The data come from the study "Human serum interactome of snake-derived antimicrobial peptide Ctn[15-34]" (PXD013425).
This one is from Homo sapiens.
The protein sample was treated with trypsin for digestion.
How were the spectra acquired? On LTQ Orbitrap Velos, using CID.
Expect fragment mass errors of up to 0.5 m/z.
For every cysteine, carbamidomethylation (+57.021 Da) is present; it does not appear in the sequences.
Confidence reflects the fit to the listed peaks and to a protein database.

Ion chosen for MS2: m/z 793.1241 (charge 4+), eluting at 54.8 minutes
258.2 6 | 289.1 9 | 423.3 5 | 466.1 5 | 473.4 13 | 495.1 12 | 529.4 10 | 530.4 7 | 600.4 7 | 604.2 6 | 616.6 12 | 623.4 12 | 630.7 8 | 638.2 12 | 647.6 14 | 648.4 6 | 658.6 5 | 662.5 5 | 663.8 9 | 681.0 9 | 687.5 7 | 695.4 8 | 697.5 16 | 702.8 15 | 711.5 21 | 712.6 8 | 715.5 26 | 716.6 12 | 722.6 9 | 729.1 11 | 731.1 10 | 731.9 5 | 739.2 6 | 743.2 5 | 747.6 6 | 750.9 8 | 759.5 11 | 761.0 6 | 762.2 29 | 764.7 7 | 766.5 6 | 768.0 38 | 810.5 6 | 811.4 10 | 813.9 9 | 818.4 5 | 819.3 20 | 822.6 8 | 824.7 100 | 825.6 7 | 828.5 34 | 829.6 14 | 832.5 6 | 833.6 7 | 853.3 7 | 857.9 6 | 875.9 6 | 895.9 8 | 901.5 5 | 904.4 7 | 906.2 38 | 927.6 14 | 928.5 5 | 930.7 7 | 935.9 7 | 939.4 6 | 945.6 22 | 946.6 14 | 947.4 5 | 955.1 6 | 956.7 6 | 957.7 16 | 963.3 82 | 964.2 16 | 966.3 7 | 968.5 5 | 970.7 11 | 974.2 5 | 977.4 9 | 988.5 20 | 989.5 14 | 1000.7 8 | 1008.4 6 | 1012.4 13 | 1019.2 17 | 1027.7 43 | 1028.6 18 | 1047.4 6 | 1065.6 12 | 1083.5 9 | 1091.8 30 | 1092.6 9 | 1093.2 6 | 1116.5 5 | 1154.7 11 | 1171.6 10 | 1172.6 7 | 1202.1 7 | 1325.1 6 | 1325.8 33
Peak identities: 495.1 -> b(9)^2+ | 529.4 -> b(5) | 623.4 -> b(11)^2+ | 647.6 -> y(11)^2+ | 697.5 -> b(7)-H2O | 711.5 -> y(12)^2+ | 715.5 -> b(7) | 716.6 -> b(7) M+1 | 762.2 -> b(13)^2+ | 768.0 -> y(13)^2+ | 810.5 -> b(8)-H2O | 811.4 -> b(8)-NH3 | 818.4 -> b(14)^2+ | 819.3 -> y(20)^3+ | 824.7 -> y(14)^2+ | 828.5 -> b(8) | 829.6 -> b(8) M+1 | 832.5 -> y(7)-NH3 | 906.2 -> y(15)^2+ | 963.3 -> y(16)^2+ | 988.5 -> b(9) | 989.5 -> b(9) M+1 | 1027.7 -> y(17)^2+ | 1091.8 -> y(18)^2+ | 1116.5 -> b(10) | 1171.6 -> y(19)^2+
Candidate peptides:
#1 DGEKVSVLCQENYLIQEGEEITCKDGR | 0.99
Mods: only the fixed ones; Chemical formula: C131H213N37O50S2; Monoisotopic mass: 3168.4703 Da; Precursor mass error: -1.0 ppm; Bonds covered: 11 of 26; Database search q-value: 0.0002; Protein match: Complement factor H (CFH, P08603); Order not shown by the fragments: D1-V5, S6-V7, E17-R27